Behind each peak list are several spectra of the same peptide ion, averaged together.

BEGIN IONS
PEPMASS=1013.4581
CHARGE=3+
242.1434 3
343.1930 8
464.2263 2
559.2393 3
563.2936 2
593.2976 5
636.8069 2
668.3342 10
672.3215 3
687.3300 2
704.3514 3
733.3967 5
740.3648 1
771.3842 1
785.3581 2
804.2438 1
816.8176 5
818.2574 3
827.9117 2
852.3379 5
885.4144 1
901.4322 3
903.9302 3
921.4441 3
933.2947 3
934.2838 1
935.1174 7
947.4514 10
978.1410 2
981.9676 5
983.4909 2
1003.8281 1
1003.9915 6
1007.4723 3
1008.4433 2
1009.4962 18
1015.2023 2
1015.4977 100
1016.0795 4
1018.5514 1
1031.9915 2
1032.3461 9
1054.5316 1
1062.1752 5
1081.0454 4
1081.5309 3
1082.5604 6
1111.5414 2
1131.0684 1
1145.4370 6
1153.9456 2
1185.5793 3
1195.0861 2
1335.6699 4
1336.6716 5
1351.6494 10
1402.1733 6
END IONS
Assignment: DIDDDDEDVISGSQQAPLDNYGLVTSEK (90%)
Modified residues: none
Calculated mass: 3037.3524 Da
Matched intensity: 22%
Backbone bonds with an ion: 9 of 27
Order not shown by the fragments: D1-E7, G12-A16, P17-Y21, G22-L23, T25-K28
Fragment annotation:
y4 464.23
y5 563.29
y7 733.40
y12 1335.67
y12++ 668.33
y17++ 903.93
y18++ 947.45
y19++ 1003.99
b7 818.26
b8 933.29
b9 1032.35
b10 1145.44
b8 M+1 934.28
y12 M+1 1336.67

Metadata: Species: Zea mays. The fragmentation method was CID.